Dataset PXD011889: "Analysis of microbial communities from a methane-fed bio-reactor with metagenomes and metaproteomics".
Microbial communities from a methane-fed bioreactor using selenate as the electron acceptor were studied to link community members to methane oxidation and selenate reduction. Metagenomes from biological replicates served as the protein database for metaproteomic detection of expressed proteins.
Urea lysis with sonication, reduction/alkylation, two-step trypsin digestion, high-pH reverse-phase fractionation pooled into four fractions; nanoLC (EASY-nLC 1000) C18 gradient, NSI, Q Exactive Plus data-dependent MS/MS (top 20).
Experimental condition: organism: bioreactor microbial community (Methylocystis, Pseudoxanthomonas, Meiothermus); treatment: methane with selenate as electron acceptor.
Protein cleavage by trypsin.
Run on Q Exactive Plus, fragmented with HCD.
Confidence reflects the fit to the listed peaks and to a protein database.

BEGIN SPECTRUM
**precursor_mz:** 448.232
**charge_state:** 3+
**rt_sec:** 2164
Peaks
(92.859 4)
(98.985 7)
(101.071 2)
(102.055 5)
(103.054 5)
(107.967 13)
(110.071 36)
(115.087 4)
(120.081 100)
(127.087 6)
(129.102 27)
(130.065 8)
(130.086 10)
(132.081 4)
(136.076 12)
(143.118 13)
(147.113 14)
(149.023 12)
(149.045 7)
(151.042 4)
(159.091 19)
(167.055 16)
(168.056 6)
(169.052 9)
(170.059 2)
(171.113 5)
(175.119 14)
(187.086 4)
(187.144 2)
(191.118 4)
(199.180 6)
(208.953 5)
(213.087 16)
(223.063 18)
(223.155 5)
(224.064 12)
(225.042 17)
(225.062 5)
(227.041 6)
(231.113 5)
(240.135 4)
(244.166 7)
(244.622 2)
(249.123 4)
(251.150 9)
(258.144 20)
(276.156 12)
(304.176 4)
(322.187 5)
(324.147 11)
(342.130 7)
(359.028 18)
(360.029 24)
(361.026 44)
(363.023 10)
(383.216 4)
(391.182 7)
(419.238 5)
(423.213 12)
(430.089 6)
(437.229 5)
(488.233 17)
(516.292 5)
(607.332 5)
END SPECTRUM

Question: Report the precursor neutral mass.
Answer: The value is 1341.674 Da, the product of (m/z − 1.00728) and 3.

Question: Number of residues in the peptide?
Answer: A total of 11 residues.

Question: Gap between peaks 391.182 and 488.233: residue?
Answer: Measured gap 97.051 versus residue mass 97.053: a match to proline (P).

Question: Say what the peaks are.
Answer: y1 at 147.113 | y2 at 276.156 | y3 at 391.182 | y4 at 488.233 | y4^2 at 244.622 | b3 at 423.213 | b5 at 607.332 | b5^2 at 304.176 | y1-H2O at 129.102 | y1-NH3 at 130.086 | y2-H2O at 258.144 | y3-H2O^2 at 187.086 | internal-HLA at 322.187 | internal-PDE at 342.130 | internal-WHL at 437.229 | imm E at 102.055 | imm H at 110.071 | imm F at 120.081 | imm W at 159.091

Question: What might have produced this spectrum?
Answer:
  VWHLAFTPDEK [0.99]

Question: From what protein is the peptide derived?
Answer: Membrane protein (LMG27198_20220, A0A9W6GUD7, Methylocystis echinoides), residues 309 to 319 (other genes whose proteins hold it: 2).

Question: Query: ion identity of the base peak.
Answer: The m/z 120.081 peak is imm F, meaning the immonium ion of phenylalanine.

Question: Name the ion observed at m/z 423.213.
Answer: m/z 423.213 corresponds to b3, i.e. the first 3 residues (VWH), charge 1+.

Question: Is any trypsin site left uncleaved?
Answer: Missed cleavages: none.